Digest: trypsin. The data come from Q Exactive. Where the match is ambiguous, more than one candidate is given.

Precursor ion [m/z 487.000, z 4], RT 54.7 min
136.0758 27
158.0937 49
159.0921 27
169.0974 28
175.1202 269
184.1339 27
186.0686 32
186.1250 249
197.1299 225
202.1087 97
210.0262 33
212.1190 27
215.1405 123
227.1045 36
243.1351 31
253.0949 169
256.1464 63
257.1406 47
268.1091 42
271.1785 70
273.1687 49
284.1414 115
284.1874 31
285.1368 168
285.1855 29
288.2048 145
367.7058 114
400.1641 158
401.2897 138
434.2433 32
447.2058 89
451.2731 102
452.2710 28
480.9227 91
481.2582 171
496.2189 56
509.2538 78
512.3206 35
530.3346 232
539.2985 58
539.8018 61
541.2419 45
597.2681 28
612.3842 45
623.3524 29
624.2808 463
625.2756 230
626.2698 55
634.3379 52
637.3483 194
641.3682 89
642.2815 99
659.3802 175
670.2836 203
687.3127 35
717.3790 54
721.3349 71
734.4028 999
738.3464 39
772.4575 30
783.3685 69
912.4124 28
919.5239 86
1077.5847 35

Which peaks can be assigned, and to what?
y1 +R = 175.1202, y2 +L = 288.2048, y3 +Y = 451.2731, y4 +W = 637.3483, y5 +P = 734.4028, y5²⁺ = 367.7058, y7 +GK = 919.5239, y9 +SA = 1077.5847, y9²⁺ = 539.2985, b2 +EI = 243.1351, y1-NH3 = 158.0937, y2-NH3 = 271.1785, y3-NH3 = 434.2433, y5-NH3 = 717.3790, b4-H2O = 509.2538, b5-H2O = 624.2808, b6-H2O = 721.3349, a2 = 215.1405, int. GK = 186.1250, int. PE = 227.1045, int. HD = 253.0949, int. PW-CO = 256.1464, int. FH-CO = 257.1406, int. PW = 284.1414, int. FH = 285.1368, int. FHD = 400.1641, int. PWY = 447.2058, Y immonium = 136.0758, W immonium = 159.0921, y9²⁺ 13C = 539.8018

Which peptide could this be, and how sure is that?
  EIFHDPESAGKPWYLR (very high, 99%)

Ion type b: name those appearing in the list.
b2.

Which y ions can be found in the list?
y1, y2, y3, y4, y5, y7 and y9.

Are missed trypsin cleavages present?
Count: 0.